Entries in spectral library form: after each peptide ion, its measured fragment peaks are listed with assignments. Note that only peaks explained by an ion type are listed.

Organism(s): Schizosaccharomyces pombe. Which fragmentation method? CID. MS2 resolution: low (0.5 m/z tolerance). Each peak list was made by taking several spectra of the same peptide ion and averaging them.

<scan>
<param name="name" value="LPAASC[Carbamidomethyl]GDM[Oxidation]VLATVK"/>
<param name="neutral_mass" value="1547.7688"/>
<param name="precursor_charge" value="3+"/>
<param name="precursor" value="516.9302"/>
<mz_values>246.20 347.30 353.30 389.30 400.30 418.30 419.40 440.20 446.80 451.20 460.30 475.30 500.80 509.70 531.40 532.40 557.30 566.40 602.00 630.40 631.50 634.40 643.40 652.40 657.40 693.00 718.50 772.40 773.30 777.40 778.40 919.30 920.40</mz_values>
<intensity_values>6 18 9 32 10 57 9 9 8 9 66 6 41 8 100 19 16 34 17 48 12 7 15 12 5 26 4 28 6 10 5 41 12</intensity_values>
<ion>"y2" "y3" "b4" "y7++" "y4-H2O" "y4" "y4 isotope" "b5" "y8++" "b9-H2O++" "b9++" "y9++" "b10-H2O++" "b10++" "y5" "y5 isotope" "b11-H2O++" "b11++" "b12++" "y6" "y6 isotope" "y12++" "b13-H2O++" "b13++" "b7" "b14-H2O++" "y14++" "b8" "b8 isotope" "y7" "y7 isotope" "b9" "b9 isotope"</ion>
</scan>
Estimated probability: 0.99

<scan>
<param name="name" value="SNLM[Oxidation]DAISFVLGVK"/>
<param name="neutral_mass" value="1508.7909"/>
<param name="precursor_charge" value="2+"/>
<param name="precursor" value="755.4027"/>
<mz_values>303.30 315.10 416.40 462.30 515.40 577.20 630.30 631.30 648.50 654.90 662.50 663.40 712.10 746.20 862.60 863.40 933.60 934.40 977.20 1048.70 1094.50 1189.60 1195.60 1196.70 1207.60 1247.60 1345.70 1363.60 1364.60</mz_values>
<intensity_values>33 14 57 21 34 17 19 29 46 97 64 23 23 52 100 30 54 15 8 81 32 19 61 20 39 15 25 75 44</intensity_values>
<ion>"y3" "b3" "y4" "b4" "y5" "b5" "b6-H2O" "b6-NH3" "b6" "y12++" "y6" "y6 isotope" "y13++" "precursor-H2O++" "y8" "y8 isotope" "y9" "y9 isotope" "b9-H2O" "y10" "b10" "b11-H2O" "y11" "y11 isotope" "b11" "b12-NH3" "b13-H2O" "b13" "b13 isotope"</ion>
</scan>
Estimated probability: 0.99

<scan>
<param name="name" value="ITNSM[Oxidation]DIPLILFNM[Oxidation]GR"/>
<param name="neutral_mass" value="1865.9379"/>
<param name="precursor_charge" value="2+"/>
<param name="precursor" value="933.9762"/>
<mz_values>493.30 640.30 641.40 660.30 678.30 753.40 754.40 773.40 774.40 775.40 791.30 866.50 867.50 983.50 984.50 1001.50 1002.40 1076.50 1077.60 1096.60 1097.50 1098.60 1114.60 1115.60 1189.60 1190.70 1209.70 1210.60 1211.70 1227.60 1228.60 1304.70 1305.70 1374.70 1375.60</mz_values>
<intensity_values>7 16 3 3 4 41 9 11 29 6 9 13 3 3 3 5 2 100 36 5 8 3 15 5 6 3 2 3 1 7 3 5 3 5 2</intensity_values>
<ion>"y4" "y5" "y5 isotope" "b6-H2O" "b6" "y6" "y6 isotope" "b7-H2O" "b7-NH3" "b7-NH3 isotope" "b7" "y7" "y7 isotope" "b9-H2O" "b9-NH3" "b9" "b9 isotope" "y9" "y9 isotope" "b10-H2O" "b10-NH3" "b10-NH3 isotope" "b10" "b10 isotope" "y10" "y10 isotope" "b11-H2O" "b11-NH3" "b11-NH3 isotope" "b11" "b11 isotope" "y11" "y11 isotope" "b12" "b12 isotope"</ion>
</scan>
Estimated probability: 0.99

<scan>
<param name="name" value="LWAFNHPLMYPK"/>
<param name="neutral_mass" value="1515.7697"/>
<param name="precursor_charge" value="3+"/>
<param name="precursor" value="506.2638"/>
<mz_values>272.20 300.30 574.00 609.50 651.60 652.40 702.70 748.50</mz_values>
<intensity_values>4 8 8 100 6 1 11 2</intensity_values>
<ion>"a2" "b2" "y9++" "y10++" "y5" "y5 isotope" "y11++" "y6"</ion>
</scan>
Estimated probability: 0.99